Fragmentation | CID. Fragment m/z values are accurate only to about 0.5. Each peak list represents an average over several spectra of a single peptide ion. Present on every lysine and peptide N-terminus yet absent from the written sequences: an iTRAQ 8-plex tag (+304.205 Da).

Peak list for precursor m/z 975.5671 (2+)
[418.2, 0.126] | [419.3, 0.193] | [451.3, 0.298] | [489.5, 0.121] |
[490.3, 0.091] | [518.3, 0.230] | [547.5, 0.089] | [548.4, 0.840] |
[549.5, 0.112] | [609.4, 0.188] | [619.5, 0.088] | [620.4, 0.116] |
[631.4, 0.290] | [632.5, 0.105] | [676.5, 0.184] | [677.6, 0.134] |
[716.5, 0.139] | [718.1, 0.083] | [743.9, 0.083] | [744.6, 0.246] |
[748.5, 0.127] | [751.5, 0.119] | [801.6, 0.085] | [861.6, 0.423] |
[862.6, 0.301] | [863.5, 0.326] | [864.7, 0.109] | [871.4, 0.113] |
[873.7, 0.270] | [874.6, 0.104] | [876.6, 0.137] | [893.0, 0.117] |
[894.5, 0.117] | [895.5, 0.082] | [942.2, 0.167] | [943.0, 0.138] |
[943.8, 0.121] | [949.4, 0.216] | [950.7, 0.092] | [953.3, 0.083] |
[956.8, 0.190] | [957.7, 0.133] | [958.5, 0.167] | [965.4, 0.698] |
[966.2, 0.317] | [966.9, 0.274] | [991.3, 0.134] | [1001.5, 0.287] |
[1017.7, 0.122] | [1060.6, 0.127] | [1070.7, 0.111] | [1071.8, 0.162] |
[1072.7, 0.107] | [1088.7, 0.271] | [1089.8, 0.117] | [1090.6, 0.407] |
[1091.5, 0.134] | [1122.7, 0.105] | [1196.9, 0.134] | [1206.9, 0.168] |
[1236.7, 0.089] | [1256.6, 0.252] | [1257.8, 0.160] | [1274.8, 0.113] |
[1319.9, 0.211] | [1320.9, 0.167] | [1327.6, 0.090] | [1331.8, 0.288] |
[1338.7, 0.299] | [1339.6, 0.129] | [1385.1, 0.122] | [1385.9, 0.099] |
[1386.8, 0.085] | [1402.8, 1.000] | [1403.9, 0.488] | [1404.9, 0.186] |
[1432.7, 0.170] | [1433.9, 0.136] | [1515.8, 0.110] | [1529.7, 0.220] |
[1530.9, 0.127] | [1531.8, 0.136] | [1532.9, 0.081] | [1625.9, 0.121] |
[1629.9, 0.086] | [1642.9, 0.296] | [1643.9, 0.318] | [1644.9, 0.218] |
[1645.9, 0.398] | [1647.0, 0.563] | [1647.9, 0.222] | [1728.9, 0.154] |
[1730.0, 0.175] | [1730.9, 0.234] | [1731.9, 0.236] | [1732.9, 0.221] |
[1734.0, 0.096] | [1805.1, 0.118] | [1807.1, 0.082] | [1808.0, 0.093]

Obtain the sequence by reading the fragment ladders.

The precursor sits at m/z 975.5671 with charge 2+, so the neutral mass is 1949.120 Da.

The y ladder begins at 19.018 (water plus a proton) and is read from the C-terminus:
y1 451.3: +432.3 = K(+304.21)
y2 548.4: +97.1 = P
y3 619.5: +71.1 = A
y4 676.5: +57.0 = G
y5 862.6: +186.1 = W
y(n) 1531.8: +669.2 = a gap of unknown composition
The gap from the last y ion to the whole peptide (MH+) is 418.3, which corresponds to N with the terminal +304.21

b series, N-terminal residue first, counted from a proton (1.007):
b1 419.3: +418.3 = N with the terminal +304.21
b2 518.3: +99.0 = V
b3 631.4: +113.1 = L/I
b4 744.6: +113.2 = L/I
b5 873.7: +129.1 = E
b6 1001.5: +127.8 = Q
b7 1088.7: +87.2 = S
b8 1274.8: +186.1 = W
b9 1331.8: +57.0 = G
b10 1402.8: +71.0 = A
From the last b ion to the whole peptide (MH+, less water): 529.3 = perhaps K(+304.21) + P (order unknown)

The matching peptide is NVIIEQSWGAPK; 1949.120 Da is its calculated mass. The steps do not tell L from I, so the letters chosen there are not shown by the ladders.

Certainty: high, 99%
Matched peaks: 451.3 is y1+ | 548.4 is y2+ | 619.5 is y3+ | 676.5 is y4+ | 862.6 is y5+ | 1531.8 is y11+ | 419.3 is b1+ | 518.3 is b2+ | 631.4 is b3+ | 744.6 is b4+ | 873.7 is b5+ | 1001.5 is b6+ | 1088.7 is b7+ | 1274.8 is b8+ | 1331.8 is b9+ | 1402.8 is b10+ | 1070.7 is b7-H2O+ | 716.5 is a4+ | 1060.6 is y7-NH3+ or a7+ | 549.5 is y2+ 13C | 632.5 is b3+ 13C | 874.6 is b5+ 13C | 1089.8 is b7+ 13C | 1403.9 is b10+ 13C | 1532.9 is y11+ 13C